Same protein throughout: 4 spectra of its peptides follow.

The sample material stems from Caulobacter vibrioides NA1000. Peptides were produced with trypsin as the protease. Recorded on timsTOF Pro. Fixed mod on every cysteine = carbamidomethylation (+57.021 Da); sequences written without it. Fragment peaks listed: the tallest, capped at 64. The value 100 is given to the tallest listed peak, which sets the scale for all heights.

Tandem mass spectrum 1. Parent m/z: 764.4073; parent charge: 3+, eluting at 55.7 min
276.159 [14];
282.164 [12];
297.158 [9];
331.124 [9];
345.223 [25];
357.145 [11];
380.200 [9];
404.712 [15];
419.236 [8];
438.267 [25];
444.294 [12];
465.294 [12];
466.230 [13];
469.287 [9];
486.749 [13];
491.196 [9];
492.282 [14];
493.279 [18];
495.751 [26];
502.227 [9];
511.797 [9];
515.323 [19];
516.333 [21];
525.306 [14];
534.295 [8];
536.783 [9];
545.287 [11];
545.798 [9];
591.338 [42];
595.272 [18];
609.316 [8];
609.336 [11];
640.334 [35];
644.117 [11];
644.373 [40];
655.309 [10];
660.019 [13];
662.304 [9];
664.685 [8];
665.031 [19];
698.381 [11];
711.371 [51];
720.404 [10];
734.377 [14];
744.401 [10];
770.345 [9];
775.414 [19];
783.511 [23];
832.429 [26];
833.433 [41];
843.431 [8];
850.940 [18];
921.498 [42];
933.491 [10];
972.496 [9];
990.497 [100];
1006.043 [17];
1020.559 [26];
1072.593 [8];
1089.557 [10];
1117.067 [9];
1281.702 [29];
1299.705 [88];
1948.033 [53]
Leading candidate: [-17.0265]-QAVPLVQSDAPLVGTGMEAVVAR (confidence 99%)
Marked peaks: 345.223: y3; 444.294: y4; 515.323: y5; 644.373: y6; 775.414: y7; 832.429: y8; 933.491: y9; 990.497: y10; 495.751: y10^2+; 545.287: y11^2+; 1299.705: y13; 850.940: y17^2+; 492.282: b5; 1089.557: b11; 972.496: y10-H2O; 486.749: y10-H2O^2+; 536.783: y11-NH3^2+; 1281.702: y13-H2O; 734.377: y15-H2O^2+; 331.124: internal QSD; 438.267: internal PLVQ; 525.306: internal PLVQS

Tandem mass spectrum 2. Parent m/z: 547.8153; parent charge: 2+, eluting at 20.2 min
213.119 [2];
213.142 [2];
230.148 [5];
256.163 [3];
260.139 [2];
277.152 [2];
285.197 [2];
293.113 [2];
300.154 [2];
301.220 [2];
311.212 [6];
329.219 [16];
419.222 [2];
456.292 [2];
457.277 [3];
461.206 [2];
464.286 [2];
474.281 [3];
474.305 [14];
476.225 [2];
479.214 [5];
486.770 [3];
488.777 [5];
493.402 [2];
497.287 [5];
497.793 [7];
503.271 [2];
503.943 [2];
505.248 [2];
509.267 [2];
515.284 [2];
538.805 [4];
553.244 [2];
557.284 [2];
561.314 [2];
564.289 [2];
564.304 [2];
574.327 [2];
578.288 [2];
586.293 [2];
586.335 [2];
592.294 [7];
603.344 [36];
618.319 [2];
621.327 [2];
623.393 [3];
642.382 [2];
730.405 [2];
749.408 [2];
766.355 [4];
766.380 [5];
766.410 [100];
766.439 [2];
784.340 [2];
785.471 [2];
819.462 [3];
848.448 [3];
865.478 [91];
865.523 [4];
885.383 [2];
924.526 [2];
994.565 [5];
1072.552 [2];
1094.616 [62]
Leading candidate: TKVYESIVR (confidence 99%)
Marked peaks: 474.305: y4; 603.344: y5; 766.410: y6; 865.478: y7; 497.287: y8^2+; 230.148: b2; 329.219: b3; 621.327: b5; 456.292: y4-H2O; 457.277: y4-NH3; 848.448: y7-NH3; 488.777: y8-NH3^2+; 311.212: b3-H2O; 301.220: a3; 538.805: prec-H2O^2+; 1094.616: prec; 293.113: internal YE; 479.214: internal VYES

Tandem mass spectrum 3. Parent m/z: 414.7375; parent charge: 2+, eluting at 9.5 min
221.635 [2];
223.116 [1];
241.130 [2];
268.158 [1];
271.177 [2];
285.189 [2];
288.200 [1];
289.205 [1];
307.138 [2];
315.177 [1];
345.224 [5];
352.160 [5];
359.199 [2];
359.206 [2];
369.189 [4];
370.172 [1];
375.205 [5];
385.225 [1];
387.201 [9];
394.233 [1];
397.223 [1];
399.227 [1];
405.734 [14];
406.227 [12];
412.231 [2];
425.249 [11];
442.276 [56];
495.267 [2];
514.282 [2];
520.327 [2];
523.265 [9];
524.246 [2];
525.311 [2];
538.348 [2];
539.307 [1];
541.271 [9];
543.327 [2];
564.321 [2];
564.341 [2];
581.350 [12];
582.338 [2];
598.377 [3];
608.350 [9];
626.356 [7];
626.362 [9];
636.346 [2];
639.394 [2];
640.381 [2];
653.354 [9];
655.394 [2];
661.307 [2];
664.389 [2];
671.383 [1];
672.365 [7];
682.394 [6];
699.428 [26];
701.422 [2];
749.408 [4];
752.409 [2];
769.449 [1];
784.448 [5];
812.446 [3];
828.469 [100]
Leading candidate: ETRPGLR (confidence 99%)
Marked peaks: 288.200: y2; 345.224: y3; 442.276: y4; 598.377: y5; 699.428: y6; 387.201: b3; 541.271: b5; 271.177: y2-NH3; 425.249: y4-NH3; 581.350: y5-NH3; 682.394: y6-NH3; 369.189: b3-H2O; 370.172: b3-NH3; 523.265: b5-H2O; 524.246: b5-NH3; 636.346: b6-H2O; 359.206: a3; 405.734: prec-H2O^2+; 406.227: prec-NH3^2+; 828.469: prec; 412.231: internal TRPG

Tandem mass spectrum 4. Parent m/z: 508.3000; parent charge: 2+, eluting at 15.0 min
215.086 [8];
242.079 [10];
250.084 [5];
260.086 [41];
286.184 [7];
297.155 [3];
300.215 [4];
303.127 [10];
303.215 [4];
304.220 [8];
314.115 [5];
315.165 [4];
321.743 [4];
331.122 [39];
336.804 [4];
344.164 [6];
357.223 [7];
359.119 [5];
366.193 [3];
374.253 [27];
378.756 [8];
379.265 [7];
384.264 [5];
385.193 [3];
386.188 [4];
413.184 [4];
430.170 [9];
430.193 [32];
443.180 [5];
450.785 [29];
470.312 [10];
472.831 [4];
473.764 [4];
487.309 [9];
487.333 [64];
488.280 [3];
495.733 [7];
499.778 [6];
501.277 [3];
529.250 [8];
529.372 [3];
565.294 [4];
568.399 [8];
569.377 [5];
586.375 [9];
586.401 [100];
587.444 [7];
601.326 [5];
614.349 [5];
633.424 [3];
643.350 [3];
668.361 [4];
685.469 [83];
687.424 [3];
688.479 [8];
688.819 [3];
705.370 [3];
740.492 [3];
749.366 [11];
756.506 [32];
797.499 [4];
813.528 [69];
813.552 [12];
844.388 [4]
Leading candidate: DSGAVVIAKR (confidence 99%)
Marked peaks: 303.215: y2; 374.253: y3; 487.333: y4; 586.401: y5; 685.469: y6; 756.506: y7; 378.756: y7^2+; 813.528: y8; 450.785: y9^2+; 260.086: b3; 331.122: b4; 430.193: b5; 286.184: y2-NH3; 357.223: y3-NH3; 470.312: y4-NH3; 569.377: y5-NH3; 242.079: b3-H2O; 303.127: a4; 499.778: prec-NH3^2+; 315.165: internal SGAV

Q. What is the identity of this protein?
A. DNA-directed RNA polymerase subunit beta (rpoB, B8GZW7).

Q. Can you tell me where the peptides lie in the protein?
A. ETRPGLR (42-48), QAVPLVQSDAPLVGTGMEAVVAR (695-717), DSGAVVIAKR (718-727), TKVYESIVR (1316-1324).

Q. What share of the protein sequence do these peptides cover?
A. Of 1356 residues, they cover 49 (4%).